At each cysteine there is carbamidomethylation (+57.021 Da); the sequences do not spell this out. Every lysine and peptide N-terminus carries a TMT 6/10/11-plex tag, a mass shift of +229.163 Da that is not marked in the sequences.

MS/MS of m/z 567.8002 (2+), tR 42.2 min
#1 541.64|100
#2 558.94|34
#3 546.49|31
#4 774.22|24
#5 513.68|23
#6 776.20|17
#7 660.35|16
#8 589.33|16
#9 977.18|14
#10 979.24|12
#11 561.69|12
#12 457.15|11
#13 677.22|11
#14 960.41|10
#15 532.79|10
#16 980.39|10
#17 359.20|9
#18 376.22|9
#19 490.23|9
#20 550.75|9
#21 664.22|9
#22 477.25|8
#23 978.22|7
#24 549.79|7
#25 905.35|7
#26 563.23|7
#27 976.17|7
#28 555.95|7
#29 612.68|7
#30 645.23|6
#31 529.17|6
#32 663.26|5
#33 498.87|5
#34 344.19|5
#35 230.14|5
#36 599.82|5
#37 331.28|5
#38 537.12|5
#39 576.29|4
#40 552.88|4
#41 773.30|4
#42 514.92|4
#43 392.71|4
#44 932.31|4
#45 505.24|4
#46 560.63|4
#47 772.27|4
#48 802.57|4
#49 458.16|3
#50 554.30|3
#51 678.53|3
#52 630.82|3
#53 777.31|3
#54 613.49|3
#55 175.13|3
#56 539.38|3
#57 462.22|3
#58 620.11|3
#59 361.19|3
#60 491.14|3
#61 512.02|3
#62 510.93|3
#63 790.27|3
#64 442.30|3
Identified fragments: y1 175.13, y2 361.19, y4 546.49, y5 645.23, b1 359.20, b2 490.23, b3 589.33, b4 660.35, b6 960.41, y2-17 344.19, y3-18 457.15, a1 331.28, a2 462.22, p-18^2+ 558.94, b2 13C 491.14
ID: EMVANWR (0.99)
Molecular formula: C47[13C]4H80N13[15N]O13S | Backbone bonds with an ion: 6 of 6 | From protein: Ral GTPase-activating protein subunit beta (Ralgapb, Q8BQZ4) | Residues: 222-228 | Observed mass: 1133.586 Da

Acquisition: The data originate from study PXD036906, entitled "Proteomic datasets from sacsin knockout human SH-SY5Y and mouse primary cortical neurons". Taxonomy: Mus musculus. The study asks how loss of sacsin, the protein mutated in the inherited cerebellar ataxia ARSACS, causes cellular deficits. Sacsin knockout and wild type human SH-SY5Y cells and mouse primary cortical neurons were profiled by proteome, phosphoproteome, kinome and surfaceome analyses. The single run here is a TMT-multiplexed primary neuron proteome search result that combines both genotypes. The proteins were cleaved with trypsin. Acquired with CID fragmentation. Low-resolution MS/MS; allow 0.5 m/z on fragment masses.